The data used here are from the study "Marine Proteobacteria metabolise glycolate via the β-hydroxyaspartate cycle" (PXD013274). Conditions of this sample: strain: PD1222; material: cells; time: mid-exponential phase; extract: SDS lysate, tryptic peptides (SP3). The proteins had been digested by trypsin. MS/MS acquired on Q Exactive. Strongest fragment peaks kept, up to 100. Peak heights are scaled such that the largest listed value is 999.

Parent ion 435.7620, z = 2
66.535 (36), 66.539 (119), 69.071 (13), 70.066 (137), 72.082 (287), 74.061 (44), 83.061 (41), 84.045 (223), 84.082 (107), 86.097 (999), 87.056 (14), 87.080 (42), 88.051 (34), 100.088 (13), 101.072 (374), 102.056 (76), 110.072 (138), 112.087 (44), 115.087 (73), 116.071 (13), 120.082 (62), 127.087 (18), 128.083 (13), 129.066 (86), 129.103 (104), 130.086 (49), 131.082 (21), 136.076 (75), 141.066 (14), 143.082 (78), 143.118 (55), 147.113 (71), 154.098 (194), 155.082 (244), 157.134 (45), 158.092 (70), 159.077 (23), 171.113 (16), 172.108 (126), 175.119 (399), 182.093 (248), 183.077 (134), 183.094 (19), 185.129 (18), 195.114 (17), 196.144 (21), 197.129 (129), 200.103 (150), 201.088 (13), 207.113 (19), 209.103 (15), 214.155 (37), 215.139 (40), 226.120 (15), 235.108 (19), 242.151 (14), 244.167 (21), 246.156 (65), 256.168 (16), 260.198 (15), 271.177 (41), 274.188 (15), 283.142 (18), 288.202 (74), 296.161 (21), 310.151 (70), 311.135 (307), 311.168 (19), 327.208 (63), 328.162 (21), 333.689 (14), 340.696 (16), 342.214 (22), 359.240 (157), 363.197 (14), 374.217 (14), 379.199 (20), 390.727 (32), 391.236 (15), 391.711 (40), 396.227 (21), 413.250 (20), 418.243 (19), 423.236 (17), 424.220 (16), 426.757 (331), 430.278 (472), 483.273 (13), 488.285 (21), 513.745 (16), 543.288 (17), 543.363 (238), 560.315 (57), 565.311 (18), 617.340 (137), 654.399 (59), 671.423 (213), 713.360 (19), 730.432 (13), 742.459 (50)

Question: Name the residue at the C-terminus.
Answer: That is arginine (R).

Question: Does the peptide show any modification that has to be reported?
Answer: No, nothing to report.

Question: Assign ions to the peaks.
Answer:
84.045: imm. Q-17
86.097: imm. L/I
101.072: a1
112.087: imm. R-17
115.087: internal AA-28
143.082: internal AA
157.134: internal IA-28
158.092: y1-17
172.108: a2
175.119: y1
182.093: b2-18
183.077: b2-17
183.094: b2-18 M+1
185.129: internal IA
200.103: b2
214.155: internal QI-28
242.151: internal QI
256.168: internal IAA
271.177: y2-17
288.202: y2
310.151: b3-18
311.135: b3-17
328.162: b3
342.214: y3-17
359.240: y3
413.250: y4-17
423.236: b4-18
424.220: b4-17
426.757: p-18^2+
430.278: y4
543.363: y5
565.311: b6-18
654.399: y6-17
671.423: y6
742.459: y7

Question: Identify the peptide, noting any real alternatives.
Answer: QAQIAALR
P(correct): 0.99
Close rivals: none

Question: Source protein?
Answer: Malate synthase G (glcB, A1B9C3), residues 549 to 556.

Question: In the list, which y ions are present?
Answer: y1, y2, y3, y4, y5, y6 and y7.

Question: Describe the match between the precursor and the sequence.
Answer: The calculated m/z is 435.7614, so the error is +1.3 ppm.